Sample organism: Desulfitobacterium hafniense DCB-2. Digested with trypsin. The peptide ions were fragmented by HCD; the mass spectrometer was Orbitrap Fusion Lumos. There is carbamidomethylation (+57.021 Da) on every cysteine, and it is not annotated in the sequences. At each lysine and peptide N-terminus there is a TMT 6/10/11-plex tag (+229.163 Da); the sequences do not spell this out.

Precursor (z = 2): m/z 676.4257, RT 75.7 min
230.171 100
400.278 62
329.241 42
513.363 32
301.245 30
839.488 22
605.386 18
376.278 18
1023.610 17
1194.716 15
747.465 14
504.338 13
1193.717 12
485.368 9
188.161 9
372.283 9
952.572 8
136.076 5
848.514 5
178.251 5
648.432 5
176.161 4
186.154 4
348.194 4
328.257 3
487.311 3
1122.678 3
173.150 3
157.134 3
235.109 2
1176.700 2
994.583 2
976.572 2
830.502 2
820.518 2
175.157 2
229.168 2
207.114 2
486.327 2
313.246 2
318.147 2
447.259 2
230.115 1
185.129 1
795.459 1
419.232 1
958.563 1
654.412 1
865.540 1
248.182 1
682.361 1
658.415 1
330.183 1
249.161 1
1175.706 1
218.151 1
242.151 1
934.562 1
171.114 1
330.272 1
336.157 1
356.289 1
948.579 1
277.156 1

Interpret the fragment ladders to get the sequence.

A neutral mass of 1350.837 Da follows from the precursor at m/z 676.4257 with charge 2+.

With water plus a proton (19.018) as the starting point, the y ladder from the C-terminus reads:
y1 376.278: +357.260 = K(+229.16)
y2 504.338: +128.060 = Q
y3 605.386: +101.048 = T
y5 839.488: +234.102 = perhaps A + Y, or F + S, or H + P (order unknown)
y6 952.572: +113.084 = L/I
y7 1023.610: +71.038 = A
Step from the final y ion to the whole peptide (MH+): 328.23 = V with the terminal +229.16

In the b series, reading runs from the N-terminus and begins at a proton (1.007):
b1 329.241: +328.234 = V with the terminal +229.16
b2 400.278: +71.037 = A
b3 513.363: +113.085 = L/I
b5 747.465: +234.102 = perhaps A + Y, or F + S, or H + P (order unknown)
b6 848.514: +101.049 = T
b7 976.572: +128.058 = Q
Step from the final b ion to the whole peptide (MH+ - H2O): 357.26 = K(+229.16)

Sequence with mass gaps: VAL{234.102}TQK. I and L are not distinguished.

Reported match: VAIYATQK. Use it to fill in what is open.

The gap of 234.102 is YA, calculated 234.100.
Whole peptide: calculated 1350.828 Da, measured 1350.837.

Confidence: very strong
Peak annotations:
376.28: y1 +K
504.34: y2 +Q
605.39: y3 +T
839.49: y5 +YA
952.57: y6 +I
1023.61: y7 +A
329.24: b1 +V
400.28: b2 +A
513.36: b3 +I
747.47: b5 +YA
848.51: b6 +T
976.57: b7 +Q
486.33: y2-H2O
487.31: y2-NH3
934.56: y6-H2O
658.42: b4-H2O
830.50: b6-H2O
958.56: b7-H2O
301.25: a1
372.28: a2
485.37: a3
820.52: a6
948.58: a7
157.13: int. AI-CO
185.13: int. AI
207.11: int. YA-CO
230.12: int. TQ
235.11: int. YA
249.16: int. IY-CO
277.16: int. IY
318.15: int. YAT-H2O
336.16: int. YAT
348.19: int. AIY
419.23: int. AIYA
136.08: imm(Y)
230.17: intact tag